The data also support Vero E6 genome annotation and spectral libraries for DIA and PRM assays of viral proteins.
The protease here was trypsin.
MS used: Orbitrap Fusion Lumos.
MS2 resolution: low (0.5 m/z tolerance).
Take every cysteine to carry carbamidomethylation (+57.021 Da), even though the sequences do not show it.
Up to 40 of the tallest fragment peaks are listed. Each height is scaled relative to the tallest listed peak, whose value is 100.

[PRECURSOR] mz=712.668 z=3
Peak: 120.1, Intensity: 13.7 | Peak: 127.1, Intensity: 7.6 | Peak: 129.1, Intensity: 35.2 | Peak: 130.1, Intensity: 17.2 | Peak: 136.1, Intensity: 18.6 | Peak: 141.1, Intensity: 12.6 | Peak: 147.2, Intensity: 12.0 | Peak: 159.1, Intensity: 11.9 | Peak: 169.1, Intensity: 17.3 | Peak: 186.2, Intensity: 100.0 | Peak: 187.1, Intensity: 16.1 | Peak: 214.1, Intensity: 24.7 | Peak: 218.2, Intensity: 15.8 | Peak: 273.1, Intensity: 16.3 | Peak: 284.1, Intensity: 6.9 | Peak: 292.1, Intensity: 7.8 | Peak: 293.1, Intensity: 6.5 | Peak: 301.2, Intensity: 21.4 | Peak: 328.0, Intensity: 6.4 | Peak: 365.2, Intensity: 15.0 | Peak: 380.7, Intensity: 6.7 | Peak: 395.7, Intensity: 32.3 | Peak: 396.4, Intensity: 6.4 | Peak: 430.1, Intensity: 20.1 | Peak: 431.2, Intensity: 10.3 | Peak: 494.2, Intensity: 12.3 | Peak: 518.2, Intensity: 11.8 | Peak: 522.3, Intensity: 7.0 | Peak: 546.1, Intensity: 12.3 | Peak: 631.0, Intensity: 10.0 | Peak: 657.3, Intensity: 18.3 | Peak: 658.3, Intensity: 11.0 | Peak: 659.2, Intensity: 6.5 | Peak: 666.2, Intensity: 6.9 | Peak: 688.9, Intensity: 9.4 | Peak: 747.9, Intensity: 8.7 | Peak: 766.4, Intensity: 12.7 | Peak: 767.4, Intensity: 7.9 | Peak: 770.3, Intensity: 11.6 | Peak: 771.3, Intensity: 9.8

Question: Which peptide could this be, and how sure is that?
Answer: NVNWEYKTDTDLYEFAK, probability 99%

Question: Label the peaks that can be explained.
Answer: 147.2 y(1) | 218.2 y(2) | 365.2 y(3) | 494.2 y(4) | 657.3 y(5) | 770.3 y(6) | 666.2 y(11)++ | 214.1 b(2) | 328.0 b(3) | 518.2 b(8)++ | 129.1 y(1)-H2O | 186.2 a(2) | 120.1 imm(F) | 136.1 imm(Y) | 159.1 imm(W)

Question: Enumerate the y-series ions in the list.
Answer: y1, y2, y3, y4, y5, y6 and y11.